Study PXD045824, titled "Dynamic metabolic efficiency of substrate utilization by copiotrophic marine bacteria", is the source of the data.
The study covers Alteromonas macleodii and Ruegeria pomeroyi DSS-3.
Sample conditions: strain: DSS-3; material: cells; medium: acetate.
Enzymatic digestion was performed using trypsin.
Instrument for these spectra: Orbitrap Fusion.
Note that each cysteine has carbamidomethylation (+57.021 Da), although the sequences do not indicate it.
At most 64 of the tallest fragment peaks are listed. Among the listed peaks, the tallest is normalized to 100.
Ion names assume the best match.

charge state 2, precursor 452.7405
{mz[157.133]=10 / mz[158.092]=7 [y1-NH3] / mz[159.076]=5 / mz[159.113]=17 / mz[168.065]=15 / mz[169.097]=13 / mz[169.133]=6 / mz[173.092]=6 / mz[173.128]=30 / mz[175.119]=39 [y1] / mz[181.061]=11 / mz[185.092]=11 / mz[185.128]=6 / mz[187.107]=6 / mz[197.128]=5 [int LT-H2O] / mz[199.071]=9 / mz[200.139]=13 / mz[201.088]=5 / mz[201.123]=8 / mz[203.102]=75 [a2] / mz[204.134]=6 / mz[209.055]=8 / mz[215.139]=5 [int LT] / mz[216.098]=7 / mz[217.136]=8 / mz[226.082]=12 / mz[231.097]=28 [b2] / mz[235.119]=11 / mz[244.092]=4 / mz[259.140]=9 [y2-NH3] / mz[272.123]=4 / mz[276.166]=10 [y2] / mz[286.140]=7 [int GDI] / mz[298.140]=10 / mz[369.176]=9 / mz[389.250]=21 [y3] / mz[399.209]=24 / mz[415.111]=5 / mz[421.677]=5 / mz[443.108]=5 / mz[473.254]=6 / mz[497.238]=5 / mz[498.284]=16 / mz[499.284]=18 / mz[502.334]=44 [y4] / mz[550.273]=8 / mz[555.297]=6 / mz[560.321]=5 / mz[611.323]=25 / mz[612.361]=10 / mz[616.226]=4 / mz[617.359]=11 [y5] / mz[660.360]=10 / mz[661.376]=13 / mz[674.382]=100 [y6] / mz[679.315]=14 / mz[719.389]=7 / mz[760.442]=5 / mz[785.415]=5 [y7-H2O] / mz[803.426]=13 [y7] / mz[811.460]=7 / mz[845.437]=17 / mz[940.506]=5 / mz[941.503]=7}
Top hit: TEGDILTR (99%)
Mods: none; Bonds covered: 7 of 7; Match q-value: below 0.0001; Protein: Hydroxypyruvate isomerase, putative (SPO2563, Q5LQC9); Species: Ruegeria pomeroyi; Measured neutral mass: 903.466 Da; Order taken from the database: none